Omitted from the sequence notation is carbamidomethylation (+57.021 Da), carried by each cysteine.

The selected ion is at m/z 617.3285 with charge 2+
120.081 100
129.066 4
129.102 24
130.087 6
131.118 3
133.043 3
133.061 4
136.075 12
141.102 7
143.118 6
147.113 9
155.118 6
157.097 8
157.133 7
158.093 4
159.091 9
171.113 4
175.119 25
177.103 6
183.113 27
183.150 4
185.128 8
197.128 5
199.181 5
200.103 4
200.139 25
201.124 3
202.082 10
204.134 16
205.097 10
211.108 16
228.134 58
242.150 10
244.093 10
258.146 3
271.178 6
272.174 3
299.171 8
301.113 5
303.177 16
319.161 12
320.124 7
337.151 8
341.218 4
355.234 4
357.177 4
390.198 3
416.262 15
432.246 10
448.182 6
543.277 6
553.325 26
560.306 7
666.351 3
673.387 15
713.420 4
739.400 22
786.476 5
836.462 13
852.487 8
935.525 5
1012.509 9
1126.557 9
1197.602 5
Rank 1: FGDQILQIDGK
Assignment confidence: 0.99
Modified residues: none
Chemical formula: C55H88N14O18
Mass error: +1.9 ppm
Intensity explained: 37%
Backbone bonds with an ion: 9 of 10
From protein: Syndecan binding protein 2 (SDCBP2, A0A8V0YL87)
Protein positions: 161-171
Neutral mass: 1232.642 Da
Stretches of unproven order: F1-G2
Peak labels: y(1) = 147.11, y(2) = 204.13, y(3) = 319.16, y(4) = 432.25, y(5) = 560.31, y(6) = 673.39, y(7) = 786.48, b(2) = 205.10, b(3) = 320.12, b(4) = 448.18, y(1)-H2O = 129.10, y(1)-NH3 = 130.09, y(5)-NH3 = 543.28, b(9)-H2O = 1012.51, a(2) = 177.10, GDQ internal = 301.11, QIL internal = 355.23, DQI internal = 357.18, imm F = 120.08
Probable co-eluting peptide: INLNSNANCLWHIQR (3+), giving y(1) = 175.12, b(2) = 228.13, y(2) = 303.18, b(3) = 341.22, y(3) = 416.26, y(5) = 739.40, y(6) = 852.49, y(8) = 1126.56, y(9) = 1197.60

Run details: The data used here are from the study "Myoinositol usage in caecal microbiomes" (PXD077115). The sample material stems from Gallus gallus. The study asks how gut bacteria of laying hens use myo-inositol, using anaerobic enrichment cultures from ileal and caecal digesta of three hens grown in minimal medium without myo-inositol, with unlabelled myo-inositol or with 13C-labelled myo-inositol. Cultures were sampled over a 36 h time course for metaproteomics with protein stable-isotope probing and 13C-NMR metabolomics. Conditions of this sample: material: enrichment culture cell pellet from caecal digesta; treatment: 13C-labelled myo-inositol, 1 mM; dose: 1 mM; time: 8 hour incubation; medium: anaerobic minimal medium, 39 °C. Digest: trypsin. Mass spectrometer: Q Exactive HF. Fragmentation method: HCD.